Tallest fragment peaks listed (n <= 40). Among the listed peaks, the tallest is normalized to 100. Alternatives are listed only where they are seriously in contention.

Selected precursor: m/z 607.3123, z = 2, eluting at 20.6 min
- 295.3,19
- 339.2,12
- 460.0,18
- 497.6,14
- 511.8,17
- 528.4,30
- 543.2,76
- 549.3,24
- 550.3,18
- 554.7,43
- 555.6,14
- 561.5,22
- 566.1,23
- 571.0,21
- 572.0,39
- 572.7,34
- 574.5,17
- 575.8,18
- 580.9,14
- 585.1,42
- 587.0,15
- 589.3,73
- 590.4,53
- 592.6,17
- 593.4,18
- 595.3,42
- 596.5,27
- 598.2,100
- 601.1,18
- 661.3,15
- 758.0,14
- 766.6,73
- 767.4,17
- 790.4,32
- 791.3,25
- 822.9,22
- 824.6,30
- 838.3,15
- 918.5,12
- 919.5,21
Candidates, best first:
1. SAK(+8)EEIAEYR(+10): long shot
Neutral mass: 1212.610 Da
Peak assignments:
* 661.3 = y5+
* 790.4 = y6+
* 919.5 = y7+
* 528.4 = y8++
* 295.3 = b3+
* 598.2 = parent-H2O++

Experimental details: Sample organism: Mus musculus. Streptavidin-aptamer tagged RNA bait on streptavidin beads, incubated with SILAC MIN6 lysate (heavy: Pax6os1; light: Slc16a1 3' UTR control), biotin elution; Orbitrap Fusion LC-MS/MS. Experimental condition: strain: MIN6; material: cell lysate; treatment: RNA pull-down; bait: Pax6os1 (heavy) mixed with Slc16a1 3' UTR control (light). Digestion enzyme: trypsin. Note that the data were acquired on Orbitrap Fusion with CID fragmentation. Fragments were measured at unit resolution, so match them within 0.5 m/z.